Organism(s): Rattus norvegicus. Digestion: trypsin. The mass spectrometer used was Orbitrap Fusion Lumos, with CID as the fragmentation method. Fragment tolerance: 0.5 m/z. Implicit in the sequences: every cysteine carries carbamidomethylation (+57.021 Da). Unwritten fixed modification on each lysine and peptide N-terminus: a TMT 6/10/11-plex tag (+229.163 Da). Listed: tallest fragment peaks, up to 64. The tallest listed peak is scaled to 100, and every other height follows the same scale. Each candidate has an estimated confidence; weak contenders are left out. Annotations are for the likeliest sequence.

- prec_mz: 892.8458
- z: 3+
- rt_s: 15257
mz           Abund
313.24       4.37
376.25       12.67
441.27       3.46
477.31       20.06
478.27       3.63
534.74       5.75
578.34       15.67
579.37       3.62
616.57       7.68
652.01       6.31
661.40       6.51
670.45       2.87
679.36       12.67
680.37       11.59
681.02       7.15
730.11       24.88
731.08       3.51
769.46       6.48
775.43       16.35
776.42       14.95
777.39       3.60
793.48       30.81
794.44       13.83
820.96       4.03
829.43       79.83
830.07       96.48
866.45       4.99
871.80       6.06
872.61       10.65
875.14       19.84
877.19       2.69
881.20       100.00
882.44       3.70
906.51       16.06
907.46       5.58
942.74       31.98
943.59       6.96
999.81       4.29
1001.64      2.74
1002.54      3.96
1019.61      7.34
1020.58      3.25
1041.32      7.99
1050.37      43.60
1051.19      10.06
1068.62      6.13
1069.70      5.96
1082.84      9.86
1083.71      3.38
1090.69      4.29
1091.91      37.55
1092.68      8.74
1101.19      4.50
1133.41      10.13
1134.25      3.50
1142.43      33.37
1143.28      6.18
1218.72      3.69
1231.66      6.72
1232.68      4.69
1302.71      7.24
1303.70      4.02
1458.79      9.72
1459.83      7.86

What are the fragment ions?
829.43 [b14(2+)]; 1050.37 [b18(2+)]; 1091.91 [b19-H2O(2+)]; 1142.43 [b20-H2O(2+)]; 942.74 [b16(2+)]; 793.48 [y5]; 730.11 [b12(2+)]; 477.31 [y2]; 775.43 [y5-H2O]; 906.51 [y6]; 578.34 [y3]; 794.44 [y5 isotope]; 376.25 [y1]; 679.36 [y4]; 1458.79 [b12]; 1459.83 [b12 isotope]; 1019.61 [y7]; 1302.71 [b10]; 1231.66 [b9]; 661.40 [y4-H2O]; 769.46 [b5]; 652.01 [b10(2+)]; 1068.62 [b8]; 907.46 [y6 isotope]; 866.45 [b6-NH3]; 1232.68 [b9 isotope]; 1090.69 [y8]; 1303.70 [b10 isotope]; 1002.54 [y7-NH3]; 1218.72 [y9]; 478.27 [y2 isotope]; 579.37 [y3 isotope]; 1020.58 [y7 isotope]; 670.45 [b4]; 1001.64 [y7-H2O]

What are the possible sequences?
LDVLVNNAYAGVQAILNTTTK, 99%